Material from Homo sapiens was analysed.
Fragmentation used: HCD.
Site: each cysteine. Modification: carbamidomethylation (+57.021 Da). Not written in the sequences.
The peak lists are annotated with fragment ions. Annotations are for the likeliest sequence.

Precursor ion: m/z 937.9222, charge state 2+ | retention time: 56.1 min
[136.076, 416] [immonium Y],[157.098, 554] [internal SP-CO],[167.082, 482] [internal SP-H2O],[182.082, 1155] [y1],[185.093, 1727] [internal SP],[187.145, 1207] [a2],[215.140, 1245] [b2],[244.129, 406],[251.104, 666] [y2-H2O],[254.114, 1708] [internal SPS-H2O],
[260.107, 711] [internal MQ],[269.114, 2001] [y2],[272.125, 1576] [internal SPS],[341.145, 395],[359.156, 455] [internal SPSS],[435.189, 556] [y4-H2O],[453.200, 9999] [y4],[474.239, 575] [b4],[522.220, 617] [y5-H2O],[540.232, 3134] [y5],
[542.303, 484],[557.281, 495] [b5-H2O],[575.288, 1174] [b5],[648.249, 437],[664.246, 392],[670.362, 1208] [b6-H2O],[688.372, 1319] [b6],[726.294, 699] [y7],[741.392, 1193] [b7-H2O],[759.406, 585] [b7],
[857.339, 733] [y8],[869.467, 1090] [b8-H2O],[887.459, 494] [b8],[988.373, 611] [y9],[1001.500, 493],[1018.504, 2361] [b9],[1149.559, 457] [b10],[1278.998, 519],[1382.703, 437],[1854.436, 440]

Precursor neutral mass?
Neutral mass = 2 × (m/z − 1.00728) = 1873.830 Da.

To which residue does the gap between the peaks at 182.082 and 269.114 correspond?
The separation is 87.032, consistent with serine (S) at residue mass 87.032.

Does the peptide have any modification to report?
No.

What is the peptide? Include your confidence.
TLMQTLAQMMADSPSSY
Reliability: near certain

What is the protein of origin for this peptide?
Membrane-bound transcription factor site-2 protease (MBTPS2, O43462), residues 97 to 113.

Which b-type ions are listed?
b2, b4, b5, b6, b7, b8, b9 and b10.

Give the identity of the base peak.
The identity of the m/z 453.200 peak is y4: the last 4 residues (PSSY), charge 1+.

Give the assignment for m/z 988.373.
The signal at m/z 988.373 corresponds to y9, namely the last 9 residues (MMADSPSSY), charge 1+.